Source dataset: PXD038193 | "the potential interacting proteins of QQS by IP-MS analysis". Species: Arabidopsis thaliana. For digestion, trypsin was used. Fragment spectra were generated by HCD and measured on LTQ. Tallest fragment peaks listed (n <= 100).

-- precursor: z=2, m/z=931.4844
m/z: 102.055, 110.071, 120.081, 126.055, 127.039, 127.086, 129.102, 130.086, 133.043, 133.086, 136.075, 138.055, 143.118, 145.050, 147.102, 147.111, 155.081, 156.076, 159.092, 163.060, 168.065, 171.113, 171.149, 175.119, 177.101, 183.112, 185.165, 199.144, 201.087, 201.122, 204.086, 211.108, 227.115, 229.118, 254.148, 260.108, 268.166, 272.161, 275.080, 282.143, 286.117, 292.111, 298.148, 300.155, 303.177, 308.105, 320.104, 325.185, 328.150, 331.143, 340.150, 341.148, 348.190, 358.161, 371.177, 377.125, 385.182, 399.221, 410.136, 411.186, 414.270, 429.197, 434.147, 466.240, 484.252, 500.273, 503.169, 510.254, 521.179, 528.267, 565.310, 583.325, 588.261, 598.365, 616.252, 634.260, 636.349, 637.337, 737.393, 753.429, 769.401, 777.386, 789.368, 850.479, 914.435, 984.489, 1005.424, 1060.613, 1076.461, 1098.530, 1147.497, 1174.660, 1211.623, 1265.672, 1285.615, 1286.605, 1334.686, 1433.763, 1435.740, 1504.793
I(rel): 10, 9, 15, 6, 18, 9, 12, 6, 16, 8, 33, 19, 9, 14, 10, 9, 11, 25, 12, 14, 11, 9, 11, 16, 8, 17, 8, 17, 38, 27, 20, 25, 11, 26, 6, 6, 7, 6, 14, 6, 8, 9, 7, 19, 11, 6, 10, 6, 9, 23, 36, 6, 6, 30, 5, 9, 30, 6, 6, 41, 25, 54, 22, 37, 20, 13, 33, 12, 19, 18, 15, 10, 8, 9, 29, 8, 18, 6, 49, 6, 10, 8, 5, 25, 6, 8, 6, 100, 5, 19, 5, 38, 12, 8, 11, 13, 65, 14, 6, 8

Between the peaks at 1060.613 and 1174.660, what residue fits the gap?
Gap of 114.047 observed, consistent with residue mass 114.043 for asparagine (N).

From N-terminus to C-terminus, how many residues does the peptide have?
Number of residues: 16.

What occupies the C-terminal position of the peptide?
Arginine, symbol R.

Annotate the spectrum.
175.12 (y1+), 303.18 (y2+), 466.24 (y3+), 565.31 (y4+), 636.35 (y5+), 737.39 (y6+), 850.48 (y7+), 1060.61 (y9+), 1174.66 (y10+), 1334.69 (y11+), 1433.76 (y12+), 1504.79 (y13+), 229.12 (b2+), 358.16 (b3+), 429.20 (b4+), 528.27 (b5+), 211.11 (b2-H2O+), 340.15 (b3-H2O+), 411.19 (b4-H2O+), 510.25 (b5-H2O+), 102.06 (a1+), 201.12 (a2+), 500.27 (a5+), 143.12 (internal AV-CO), 171.11 (internal AV), 201.09 (internal EA), 254.15 (internal TAV-H2O), 260.11 (internal VC[Carbamidomethyl]), 272.16 (internal TAV), 275.08 (internal C[Carbamidomethyl]N), 282.14 (internal VEA-H2O), 300.16 (internal VEA), 325.19 (internal NPI), 331.14 (internal AVC[Carbamidomethyl]), 399.22 (internal VEAV), 133.04 (imm. C(cam)), 136.08 (imm. Y)

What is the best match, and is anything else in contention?
EVEAVC[Carbamidomethyl]NPIITAVYQR [fairly confident]

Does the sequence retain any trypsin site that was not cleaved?
No.